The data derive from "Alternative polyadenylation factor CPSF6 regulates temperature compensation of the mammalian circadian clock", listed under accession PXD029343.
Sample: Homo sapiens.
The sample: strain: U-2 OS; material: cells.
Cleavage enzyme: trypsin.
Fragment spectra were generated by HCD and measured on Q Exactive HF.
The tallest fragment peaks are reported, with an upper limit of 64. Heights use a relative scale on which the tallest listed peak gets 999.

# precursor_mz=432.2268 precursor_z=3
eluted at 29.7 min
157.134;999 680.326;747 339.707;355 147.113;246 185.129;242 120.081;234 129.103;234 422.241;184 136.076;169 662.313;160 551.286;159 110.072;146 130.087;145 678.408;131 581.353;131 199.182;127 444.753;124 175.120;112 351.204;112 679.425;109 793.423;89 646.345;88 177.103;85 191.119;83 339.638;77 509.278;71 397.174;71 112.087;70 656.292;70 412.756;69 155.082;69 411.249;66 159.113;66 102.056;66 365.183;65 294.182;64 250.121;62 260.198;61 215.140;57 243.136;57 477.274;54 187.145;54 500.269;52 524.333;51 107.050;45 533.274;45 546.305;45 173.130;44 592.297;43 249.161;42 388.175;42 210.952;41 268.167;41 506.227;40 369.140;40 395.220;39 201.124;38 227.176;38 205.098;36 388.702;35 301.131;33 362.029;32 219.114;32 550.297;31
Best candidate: NYEVRPEM(+15.99)LK
Reliability: 0.90
Modifications: oxidation on M8
Chemical formula: C56H91N15O18S
Precursor error: +15.3 ppm
Matched intensity: 21%
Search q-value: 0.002
Source protein: Nucleolar complex protein 3 homolog (NOC3L, Q8WTT2)
Organism: Homo sapiens
Precursor neutral mass: 1293.659 Da
Peak labels: 147.11 = y1, 260.20 = y2, 395.22 = y6++, 444.75 = y7++, 509.28 = y8++, 506.23 = b4, 129.10 = y1-H2O, 130.09 = y1-NH3, 412.76 = y7-CH4SO++, 477.27 = y8-CH4SO++, 500.27 = y8-H2O++, 250.12 = a2, 102.06 = immonium E, 112.09 = immonium R-NH3, 136.08 = immonium Y